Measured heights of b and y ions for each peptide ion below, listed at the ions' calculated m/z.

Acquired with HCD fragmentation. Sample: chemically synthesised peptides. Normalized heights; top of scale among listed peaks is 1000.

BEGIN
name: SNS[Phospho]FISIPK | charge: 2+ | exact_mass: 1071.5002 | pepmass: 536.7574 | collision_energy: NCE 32
147.113;120 (y1)
202.082;170 (b2)
244.166;1000 (y2)
357.250;70 (y3)
369.081;30 (b3)
444.282;210 (y4)
557.366;200 (y5)
704.434;110 (y6)
871.432;60 (y7)
END

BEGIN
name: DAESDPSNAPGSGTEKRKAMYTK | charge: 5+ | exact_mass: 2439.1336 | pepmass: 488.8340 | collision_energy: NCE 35
147.113;260 (y1)
187.071;410 (b2)
248.160;170 (y2)
316.114;200 (b3)
403.146;50 (b4)
411.224;70 (y3)
467.250;80 (y12^3+)
486.257;140 (y13^3+)
513.300;160 (y8^2+)
518.173;180 (b5)
518.608;910 (y14^3+)
542.264;60 (y4)
577.821;40 (y9^2+)
613.301;40 (y5)
615.226;30 (b6)
628.345;40 (y10^2+)
656.856;180 (y11^2+)
700.372;300 (y12^2+)
702.258;40 (b7)
728.882;1000 (y13^2+)
741.396;40 (y6)
777.409;660 (y14^2+)
812.927;40 (y15^2+)
816.301;50 (b8)
897.497;30 (y7)
1025.592;30 (y8)
END

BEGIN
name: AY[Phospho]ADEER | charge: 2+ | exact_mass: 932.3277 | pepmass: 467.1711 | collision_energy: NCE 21
175.119;140 (y1)
304.162;160 (y2)
315.074;730 (b2)
386.111;90 (b3)
433.204;90 (y3)
501.138;100 (b4)
548.231;150 (y4)
619.268;1000 (y5)
862.298;310 (y6)
END

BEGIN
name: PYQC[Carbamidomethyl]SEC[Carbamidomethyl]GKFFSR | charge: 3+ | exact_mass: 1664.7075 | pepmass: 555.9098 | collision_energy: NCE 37
175.119;200 (y1)
261.123;130 (b2)
262.151;80 (y2)
389.182;30 (b3)
409.219;190 (y3)
451.221;110 (y7^2+)
556.288;1000 (y4)
559.258;80 (y9^2+)
639.274;160 (y10^2+)
684.383;40 (y5)
703.303;40 (y11^2+)
741.404;190 (y6)
784.835;30 (y12^2+)
901.435;240 (y7)
1030.477;130 (y8)
1117.510;200 (y9)
1277.540;170 (y10)
END

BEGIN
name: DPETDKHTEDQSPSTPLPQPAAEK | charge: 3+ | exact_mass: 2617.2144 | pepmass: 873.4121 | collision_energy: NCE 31
147.113;50 (y1)
213.087;130 (b2)
258.145;60 (y5^2+)
276.155;50 (y2)
342.130;110 (b3)
347.193;60 (y3)
370.701;110 (y7^2+)
418.230;30 (y4)
427.243;10 (y8^2+)
443.177;80 (b4)
462.707;10 (b8^2+)
475.769;60 (y9^2+)
515.282;760 (y5)
526.293;30 (y10^2+)
527.228;70 (b9^2+)
558.204;50 (b5)
584.741;60 (b10^2+)
618.335;30 (y12^2+)
643.341;20 (y6)
648.771;70 (b11^2+)
686.299;30 (b6)
692.287;120 (b12^2+)
740.394;1000 (y7)
740.813;40 (b13^2+)
784.329;10 (b14^2+)
834.853;30 (b15^2+)
853.478;100 (y8)
924.406;40 (b8)
939.921;30 (b17^2+)
950.531;700 (y9)
966.969;20 (y18^2+)
1051.578;120 (y10)
1053.448;70 (b9)
1088.529;10 (y20^2+)
1138.610;90 (y11)
1168.475;50 (b10)
1235.663;260 (y12)
1296.534;40 (b11)
1322.695;40 (y13)
1383.566;110 (b12)
END

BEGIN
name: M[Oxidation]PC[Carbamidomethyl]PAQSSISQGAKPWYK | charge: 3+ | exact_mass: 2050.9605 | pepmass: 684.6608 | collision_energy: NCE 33
147.113;380 (y1)
245.095;210 (b2)
297.158;180 (y4^2+)
310.176;320 (y2)
405.126;300 (b3)
425.235;80 (y7^2+)
496.255;80 (y3)
532.780;150 (y9^2+)
573.216;160 (b5)
589.322;40 (y10^2+)
593.308;1000 (y4)
632.838;40 (y11^2+)
676.354;100 (y12^2+)
701.275;120 (b6)
721.403;140 (y5)
740.383;70 (y13^2+)
775.902;110 (y14^2+)
788.307;50 (b7)
792.440;70 (y6)
824.428;390 (y15^2+)
849.462;490 (y7)
875.339;140 (b8)
904.443;90 (y16^2+)
977.520;100 (y8)
1064.552;530 (y9)
1264.668;70 (y11)
1351.700;100 (y12)
END